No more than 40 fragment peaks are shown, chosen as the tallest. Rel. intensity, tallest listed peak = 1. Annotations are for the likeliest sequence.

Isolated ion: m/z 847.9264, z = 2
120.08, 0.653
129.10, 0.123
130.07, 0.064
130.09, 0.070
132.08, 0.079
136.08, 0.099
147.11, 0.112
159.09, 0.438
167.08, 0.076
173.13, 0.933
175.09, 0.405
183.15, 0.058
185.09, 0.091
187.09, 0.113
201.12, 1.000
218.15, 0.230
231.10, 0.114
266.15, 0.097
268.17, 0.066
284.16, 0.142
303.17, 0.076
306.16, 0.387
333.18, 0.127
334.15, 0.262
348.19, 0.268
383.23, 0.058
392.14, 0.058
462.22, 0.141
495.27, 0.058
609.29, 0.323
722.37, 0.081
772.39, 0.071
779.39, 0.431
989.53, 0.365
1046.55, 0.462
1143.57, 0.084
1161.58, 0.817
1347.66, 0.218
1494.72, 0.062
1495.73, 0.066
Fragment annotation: 147.11 [y(1) +K] | 218.15 [y(2) +A] | 333.18 [y(3) +D] | 462.22 [y(4) +E] | 609.29 [y(5) +F] | 722.37 [y(6) +L] | 779.39 [y(7) +G] | 989.53 [y(9) +PL] | 495.27 [y(9)^2+] | 1046.55 [y(10) +G] | 1161.58 [y(11) +N(deam)] | 1347.66 [y(12) +W] | 1494.72 [y(13) +F] | 201.12 [b(2) +TV] | 348.19 [b(3) +F] | 129.10 [y(1)-H2O] | 130.09 [y(1)-NH3] | 1143.57 [y(11)-H2O] | 173.13 [a(2)] | 268.17 [int. GPL] | 306.16 [int. FW-CO] | 334.15 [int. FW] | 392.14 [int. FED] | 120.08 [Imm-F] | 159.09 [Imm-W] | 1495.73 [y(13) iso1]
Top hit: TVFWN(deam)GPLGLFEDAK
Certainty: 99%
PTMs: deamidation on N5
Chemical formula: C81H115N17O23
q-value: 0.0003
Organism: Coprothermobacter proteolyticus
Neutral mass: 1693.838 Da
Stretches of unproven order: T1-V2, P7-L8

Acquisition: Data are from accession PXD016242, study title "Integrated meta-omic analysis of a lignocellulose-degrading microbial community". Cells separated from substrate by centrifugation, bead-beating lysis, SDS-PAGE with each lane cut into 16 slices, in-gel trypsin digestion, C18 desalting; nanoLC-MS/MS on Q Exactive, 90 min gradient, data-dependent top-10, label-free quantification. Sample conditions: organism: SEM1b microbial consortium (Ruminiclostridium thermocellum, Coprothermobacter proteolyticus, Methanothermobacter thermautotrophicus and others); material: cells from culture; medium: spruce cellulose medium; time: 18 h. Protease for the digest: trypsin. Instrument used: Q Exactive. Fragmentation used: HCD.